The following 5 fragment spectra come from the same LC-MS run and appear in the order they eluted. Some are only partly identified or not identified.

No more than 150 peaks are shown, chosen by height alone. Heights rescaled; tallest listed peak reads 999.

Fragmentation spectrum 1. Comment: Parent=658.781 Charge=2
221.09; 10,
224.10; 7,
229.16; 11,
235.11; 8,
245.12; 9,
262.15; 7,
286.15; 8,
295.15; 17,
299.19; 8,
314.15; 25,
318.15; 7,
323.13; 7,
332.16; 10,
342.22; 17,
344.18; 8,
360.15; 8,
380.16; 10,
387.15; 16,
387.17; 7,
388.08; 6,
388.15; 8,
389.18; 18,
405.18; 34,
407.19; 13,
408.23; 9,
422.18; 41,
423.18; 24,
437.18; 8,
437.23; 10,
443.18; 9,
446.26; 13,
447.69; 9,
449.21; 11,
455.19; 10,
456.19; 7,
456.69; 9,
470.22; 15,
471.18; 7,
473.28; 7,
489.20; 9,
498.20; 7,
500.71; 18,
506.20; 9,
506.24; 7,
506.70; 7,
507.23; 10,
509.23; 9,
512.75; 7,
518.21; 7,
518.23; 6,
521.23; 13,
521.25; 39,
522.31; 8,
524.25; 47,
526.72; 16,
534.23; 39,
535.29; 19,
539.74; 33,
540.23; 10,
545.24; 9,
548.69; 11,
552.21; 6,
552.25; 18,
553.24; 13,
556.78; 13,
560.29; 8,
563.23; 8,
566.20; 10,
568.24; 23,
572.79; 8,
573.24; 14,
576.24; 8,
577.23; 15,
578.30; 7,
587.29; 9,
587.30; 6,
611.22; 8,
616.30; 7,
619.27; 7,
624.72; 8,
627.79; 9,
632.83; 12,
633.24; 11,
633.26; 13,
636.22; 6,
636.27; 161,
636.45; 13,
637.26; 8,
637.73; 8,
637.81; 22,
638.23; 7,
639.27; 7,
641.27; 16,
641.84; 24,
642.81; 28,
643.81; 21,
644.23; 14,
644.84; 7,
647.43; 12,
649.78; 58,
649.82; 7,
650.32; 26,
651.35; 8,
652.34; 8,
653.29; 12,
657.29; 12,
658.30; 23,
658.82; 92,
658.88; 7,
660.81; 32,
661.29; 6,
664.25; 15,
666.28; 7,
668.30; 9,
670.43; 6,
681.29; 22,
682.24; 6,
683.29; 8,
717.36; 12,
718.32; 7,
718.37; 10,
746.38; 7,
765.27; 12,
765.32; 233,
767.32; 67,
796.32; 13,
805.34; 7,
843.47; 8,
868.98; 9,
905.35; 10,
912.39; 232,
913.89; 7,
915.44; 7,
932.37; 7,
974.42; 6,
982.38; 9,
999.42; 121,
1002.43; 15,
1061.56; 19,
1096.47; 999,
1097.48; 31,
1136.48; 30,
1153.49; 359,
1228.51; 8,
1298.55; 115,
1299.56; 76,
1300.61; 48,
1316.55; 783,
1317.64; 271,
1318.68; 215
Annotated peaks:
mz,ion
422.18,y3+
521.25,y4+
636.27,y5+
765.32,y6+
912.39,y7+
999.42,y8+
1096.47,y9+
1153.49,y10+
221.09,b2+
318.15,b3+
405.18,b4+
552.25,b5+
681.29,b6+
796.32,b7+
245.12,y2-NH3+
447.69,y7-H2O++
982.38,y8-NH3+
539.74,y9-H2O++
568.24,y10-H2O++
387.17,b4-H2O+
534.23,b5-H2O+
524.25,a5+
653.29,a6+
649.78,p-H2O++
1316.55,p+
389.18,internal GPSF
423.18,y3+ isotope
540.23,y9-H2O++ isotope
553.24,b5+ isotope
1097.48,y9+ isotope
Interpretation: YGPSFEDVC(cam)SR
Assignment confidence: 0.99
Close rivals: none
Modifications: carbamidomethylation on C9
Bond coverage: 8 of 10
Protein match: DNA repair protein RecN (Amuc_0877, B2UQH5)
Protein positions: 316-326

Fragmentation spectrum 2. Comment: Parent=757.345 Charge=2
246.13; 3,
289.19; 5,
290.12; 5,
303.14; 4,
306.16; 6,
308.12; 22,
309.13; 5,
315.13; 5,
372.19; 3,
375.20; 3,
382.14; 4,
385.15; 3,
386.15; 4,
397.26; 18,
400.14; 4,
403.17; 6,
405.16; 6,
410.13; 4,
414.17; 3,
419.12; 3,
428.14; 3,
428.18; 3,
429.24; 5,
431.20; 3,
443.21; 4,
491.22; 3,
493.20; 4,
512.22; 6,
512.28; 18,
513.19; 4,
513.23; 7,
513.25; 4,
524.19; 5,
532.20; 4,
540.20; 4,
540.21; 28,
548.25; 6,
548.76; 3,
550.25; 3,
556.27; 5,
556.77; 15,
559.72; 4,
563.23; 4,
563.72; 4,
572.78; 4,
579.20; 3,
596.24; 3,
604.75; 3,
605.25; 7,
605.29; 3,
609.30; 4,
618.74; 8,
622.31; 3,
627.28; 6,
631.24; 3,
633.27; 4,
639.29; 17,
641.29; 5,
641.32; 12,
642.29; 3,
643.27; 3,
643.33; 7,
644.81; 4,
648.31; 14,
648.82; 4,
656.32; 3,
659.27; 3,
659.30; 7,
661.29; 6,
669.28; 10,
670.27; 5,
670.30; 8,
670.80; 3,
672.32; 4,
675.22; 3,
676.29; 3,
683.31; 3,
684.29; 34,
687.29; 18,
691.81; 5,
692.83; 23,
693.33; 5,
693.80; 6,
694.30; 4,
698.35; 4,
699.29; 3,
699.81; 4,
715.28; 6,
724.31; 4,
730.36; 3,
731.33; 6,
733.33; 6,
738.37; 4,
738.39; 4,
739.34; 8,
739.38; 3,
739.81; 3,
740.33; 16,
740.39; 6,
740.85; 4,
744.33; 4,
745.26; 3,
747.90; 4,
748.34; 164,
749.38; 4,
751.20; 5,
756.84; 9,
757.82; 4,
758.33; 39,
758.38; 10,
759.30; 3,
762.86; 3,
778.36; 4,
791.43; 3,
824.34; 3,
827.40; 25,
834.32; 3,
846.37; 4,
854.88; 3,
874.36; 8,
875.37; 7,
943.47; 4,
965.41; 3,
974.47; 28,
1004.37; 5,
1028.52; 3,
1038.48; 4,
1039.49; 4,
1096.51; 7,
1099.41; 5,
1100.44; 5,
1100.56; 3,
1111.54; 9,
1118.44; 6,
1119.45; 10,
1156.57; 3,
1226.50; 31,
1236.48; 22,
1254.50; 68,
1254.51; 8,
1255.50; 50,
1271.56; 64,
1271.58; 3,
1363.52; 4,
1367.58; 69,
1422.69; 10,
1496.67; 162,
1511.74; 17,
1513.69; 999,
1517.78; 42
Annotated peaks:
mz,ion
397.26,y3+
512.28,y4+
641.32,y5+
827.40,y6+
974.47,y7+
1111.54,y8+
556.27,y8++
1271.56,y9+
692.83,y10++
403.17,b3+
540.21,b4+
687.29,b5+
1254.50,b9+
1367.58,b10+
684.29,b10++
627.28,y9-H2O++
385.15,b3-H2O+
669.28,b5-H2O+
428.18,b6-H2O++
1099.41,b8-H2O+
1236.48,b9-H2O+
618.74,b9-H2O++
512.22,a4+
659.30,a5+
1226.50,a9+
748.34,p-H2O++
1513.69,p+
631.24,internal C(cam)HFW
693.33,y10++ isotope
1255.50,b9+ isotope
Interpretation: EIC(cam)HFWEDHLK
Assignment confidence: 0.99
Close rivals: none
Modifications: carbamidomethylation on C3
Bond coverage: 10 of 10
Protein match: Glycosyl hydrolase (Amuc_1120, B2UR61)
Protein positions: 490-500

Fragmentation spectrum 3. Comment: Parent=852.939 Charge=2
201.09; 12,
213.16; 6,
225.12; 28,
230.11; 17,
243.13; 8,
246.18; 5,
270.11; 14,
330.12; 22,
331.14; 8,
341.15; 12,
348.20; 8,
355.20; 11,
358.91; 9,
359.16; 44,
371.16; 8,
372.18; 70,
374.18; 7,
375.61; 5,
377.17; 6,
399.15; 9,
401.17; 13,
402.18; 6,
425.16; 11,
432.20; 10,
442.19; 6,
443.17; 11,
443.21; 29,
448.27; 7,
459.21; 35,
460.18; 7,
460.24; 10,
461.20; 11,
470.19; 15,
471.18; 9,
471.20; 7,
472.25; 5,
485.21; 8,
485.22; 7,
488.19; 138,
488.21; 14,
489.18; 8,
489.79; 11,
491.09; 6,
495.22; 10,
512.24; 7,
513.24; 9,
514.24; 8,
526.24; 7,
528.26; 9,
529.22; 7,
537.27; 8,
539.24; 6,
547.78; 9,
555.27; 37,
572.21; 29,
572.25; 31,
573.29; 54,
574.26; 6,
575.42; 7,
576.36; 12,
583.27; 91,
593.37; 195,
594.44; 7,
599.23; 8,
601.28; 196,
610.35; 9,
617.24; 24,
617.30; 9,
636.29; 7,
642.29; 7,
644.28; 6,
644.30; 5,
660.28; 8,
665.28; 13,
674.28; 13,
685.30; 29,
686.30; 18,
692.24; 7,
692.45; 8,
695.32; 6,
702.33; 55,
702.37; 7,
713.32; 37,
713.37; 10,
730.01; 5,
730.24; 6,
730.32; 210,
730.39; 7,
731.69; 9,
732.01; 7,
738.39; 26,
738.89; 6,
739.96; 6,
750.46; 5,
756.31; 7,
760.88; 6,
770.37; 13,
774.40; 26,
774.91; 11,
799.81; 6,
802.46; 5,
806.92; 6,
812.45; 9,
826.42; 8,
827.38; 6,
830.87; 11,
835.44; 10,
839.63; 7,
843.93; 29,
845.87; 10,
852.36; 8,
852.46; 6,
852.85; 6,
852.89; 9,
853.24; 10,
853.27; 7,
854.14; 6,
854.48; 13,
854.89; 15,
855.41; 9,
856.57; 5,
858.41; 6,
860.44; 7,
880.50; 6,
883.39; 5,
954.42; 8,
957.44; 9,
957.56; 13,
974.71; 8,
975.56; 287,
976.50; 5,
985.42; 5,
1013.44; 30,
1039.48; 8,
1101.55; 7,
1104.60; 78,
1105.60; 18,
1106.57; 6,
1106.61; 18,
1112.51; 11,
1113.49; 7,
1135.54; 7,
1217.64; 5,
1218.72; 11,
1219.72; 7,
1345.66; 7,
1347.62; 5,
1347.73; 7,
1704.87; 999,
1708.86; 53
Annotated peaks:
mz,ion
246.18,y2+
593.37,y5+
692.45,y6+
975.56,y9+
1104.60,y10+
738.39,y13++
230.11,b3+
359.16,b4+
488.19,b5+
601.28,b6+
730.32,b7+
827.38,b8+
1013.44,b10+
1112.51,b11+
957.56,y9-H2O+
341.15,b4-H2O+
470.19,b5-H2O+
583.27,b6-H2O+
573.29,a6+
702.33,a7+
843.93,p-H2O++
1704.87,p+
225.12,internal EL-H2O
243.13,internal EL
372.18,internal EEL
443.21,internal AEEL
617.30,internal PEGVPH
738.89,y13++ isotope
1105.60,y10+ isotope
1106.61,y10+ 2nd isotope
Interpretation: SAAEELEPEGVPHIVK
Assignment confidence: 0.90
Close rivals: none
Modifications: none
Bond coverage: 9 of 15
Protein match: Peptidoglycan-binding LysM (Amuc_0657, B2UPV9)
Protein positions: 207-222

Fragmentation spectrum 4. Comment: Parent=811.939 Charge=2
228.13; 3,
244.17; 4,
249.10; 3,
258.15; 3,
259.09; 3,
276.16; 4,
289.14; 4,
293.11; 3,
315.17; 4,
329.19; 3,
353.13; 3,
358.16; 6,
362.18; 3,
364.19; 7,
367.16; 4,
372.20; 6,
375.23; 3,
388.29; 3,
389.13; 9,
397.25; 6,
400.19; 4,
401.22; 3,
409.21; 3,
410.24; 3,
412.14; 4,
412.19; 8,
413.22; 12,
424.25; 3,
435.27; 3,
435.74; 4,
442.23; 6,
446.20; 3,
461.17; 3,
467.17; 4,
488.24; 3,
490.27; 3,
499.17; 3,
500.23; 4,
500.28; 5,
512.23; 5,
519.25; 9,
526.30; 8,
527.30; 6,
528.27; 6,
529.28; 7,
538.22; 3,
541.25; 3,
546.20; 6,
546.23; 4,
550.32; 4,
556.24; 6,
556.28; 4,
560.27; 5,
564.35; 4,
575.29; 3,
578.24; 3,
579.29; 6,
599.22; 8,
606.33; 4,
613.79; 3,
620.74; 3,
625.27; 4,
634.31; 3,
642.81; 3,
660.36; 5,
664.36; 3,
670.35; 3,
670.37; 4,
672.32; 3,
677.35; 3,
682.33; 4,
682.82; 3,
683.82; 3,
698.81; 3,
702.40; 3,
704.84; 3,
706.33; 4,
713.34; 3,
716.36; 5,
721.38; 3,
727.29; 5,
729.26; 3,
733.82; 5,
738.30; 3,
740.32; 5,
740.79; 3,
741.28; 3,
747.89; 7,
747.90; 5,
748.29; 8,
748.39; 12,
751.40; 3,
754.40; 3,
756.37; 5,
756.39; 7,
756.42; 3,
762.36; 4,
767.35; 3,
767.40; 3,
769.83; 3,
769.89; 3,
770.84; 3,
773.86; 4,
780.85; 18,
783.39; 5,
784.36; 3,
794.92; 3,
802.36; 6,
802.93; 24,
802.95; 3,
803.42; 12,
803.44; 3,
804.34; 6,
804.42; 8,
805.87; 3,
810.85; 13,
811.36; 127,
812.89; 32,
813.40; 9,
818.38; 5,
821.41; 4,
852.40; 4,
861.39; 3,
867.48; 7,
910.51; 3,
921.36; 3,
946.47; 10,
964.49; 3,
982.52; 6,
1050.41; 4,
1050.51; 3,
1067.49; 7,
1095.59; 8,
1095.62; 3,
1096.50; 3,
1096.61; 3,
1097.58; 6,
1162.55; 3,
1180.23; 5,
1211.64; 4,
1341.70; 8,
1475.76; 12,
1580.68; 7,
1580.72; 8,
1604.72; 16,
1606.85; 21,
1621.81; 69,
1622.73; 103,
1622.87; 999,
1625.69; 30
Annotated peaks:
mz,ion
276.16,y2+
413.22,y3+
526.30,y4+
754.40,y6+
867.48,y7+
982.52,y8+
1095.59,y9+
747.89,y13++
315.17,b3+
528.27,b5+
756.39,b7+
1097.58,b10+
258.15,y2-H2O+
412.19,b4-NH3+
500.28,a5+
802.93,p-H2O++
803.42,p-NH3++
1622.87,p+
527.30,y4+ isotope
748.39,y13++ isotope
Interpretation: KGENVIDILDLHEK
Assignment confidence: 0.60
Close rivals: none

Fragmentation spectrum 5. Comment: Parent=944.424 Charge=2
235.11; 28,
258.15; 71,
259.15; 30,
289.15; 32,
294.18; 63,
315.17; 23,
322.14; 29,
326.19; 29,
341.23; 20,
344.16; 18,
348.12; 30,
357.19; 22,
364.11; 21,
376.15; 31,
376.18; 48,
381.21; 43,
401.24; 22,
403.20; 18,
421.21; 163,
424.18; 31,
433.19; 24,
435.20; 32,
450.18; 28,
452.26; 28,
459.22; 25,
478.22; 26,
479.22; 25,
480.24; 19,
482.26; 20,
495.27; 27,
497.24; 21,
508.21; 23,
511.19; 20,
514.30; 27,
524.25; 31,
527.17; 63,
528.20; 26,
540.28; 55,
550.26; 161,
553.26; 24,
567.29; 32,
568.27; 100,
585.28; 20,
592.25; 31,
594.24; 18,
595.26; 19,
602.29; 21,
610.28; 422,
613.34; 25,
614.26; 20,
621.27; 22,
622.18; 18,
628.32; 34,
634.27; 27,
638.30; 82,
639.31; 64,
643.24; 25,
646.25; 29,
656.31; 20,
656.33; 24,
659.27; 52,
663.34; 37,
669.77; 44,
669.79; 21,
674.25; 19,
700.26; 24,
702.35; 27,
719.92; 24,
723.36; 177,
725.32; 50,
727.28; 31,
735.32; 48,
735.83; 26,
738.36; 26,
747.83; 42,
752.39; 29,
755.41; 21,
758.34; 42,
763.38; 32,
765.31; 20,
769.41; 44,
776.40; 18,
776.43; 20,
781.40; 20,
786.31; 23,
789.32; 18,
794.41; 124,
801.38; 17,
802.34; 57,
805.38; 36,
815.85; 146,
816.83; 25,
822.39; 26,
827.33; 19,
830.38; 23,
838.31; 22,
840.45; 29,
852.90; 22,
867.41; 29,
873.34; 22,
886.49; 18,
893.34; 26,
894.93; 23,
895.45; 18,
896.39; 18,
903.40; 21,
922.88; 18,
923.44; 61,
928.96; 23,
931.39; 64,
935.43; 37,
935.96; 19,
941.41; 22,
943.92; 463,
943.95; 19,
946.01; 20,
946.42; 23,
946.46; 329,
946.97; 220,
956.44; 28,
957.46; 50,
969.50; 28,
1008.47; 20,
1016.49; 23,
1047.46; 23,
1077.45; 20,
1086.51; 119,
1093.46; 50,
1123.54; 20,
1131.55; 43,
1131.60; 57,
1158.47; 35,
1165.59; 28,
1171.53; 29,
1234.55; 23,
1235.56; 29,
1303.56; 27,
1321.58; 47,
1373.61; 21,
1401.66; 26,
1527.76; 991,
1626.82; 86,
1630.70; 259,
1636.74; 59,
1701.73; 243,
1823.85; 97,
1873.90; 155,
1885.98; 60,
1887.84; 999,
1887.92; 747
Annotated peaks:
mz,ion
294.18,y2+
381.21,y3+
610.28,y5+
723.36,y6+
794.41,y7+
957.46,y8+
1086.51,y9+
1630.70,y13+
815.85,y13++
1701.73,y14+
258.15,b3+
421.21,b4+
568.27,b5+
802.34,b7+
931.39,b8+
478.22,y4-NH3+
776.40,y7-H2O+
1303.56,y11-NH3+
725.32,y12-H2O++
550.26,b5-H2O+
540.28,a5+
935.43,p-H2O++
1887.84,p+
364.11,internal SM(ox)E
511.19,internal FSM(ox)E
527.17,internal SM(ox)EY
259.15,b3+ isotope
Interpretation: SVAYFSM(ox)EYAIDNSFK
Assignment confidence: 0.99
Close rivals: none
Modifications: oxidation on M7
Bond coverage: 11 of 15
Protein match: Alpha-glucan phosphorylase (Amuc_0235, B2UMC9)
Protein positions: 23-38

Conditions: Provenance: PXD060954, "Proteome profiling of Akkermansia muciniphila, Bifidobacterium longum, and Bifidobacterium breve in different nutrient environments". Derived from Akkermansia muciniphila ATCC BAA-835. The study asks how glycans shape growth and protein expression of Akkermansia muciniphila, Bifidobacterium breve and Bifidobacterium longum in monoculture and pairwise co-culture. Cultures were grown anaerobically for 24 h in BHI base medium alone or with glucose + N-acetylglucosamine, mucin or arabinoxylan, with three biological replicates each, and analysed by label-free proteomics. Sample details: strain: ATCC BAA-835; treatment: monoculture; medium: BHI base medium; material: cell pellet; time: 24 h. The proteins were cleaved with trypsin. The measurements were made on timsTOF Pro.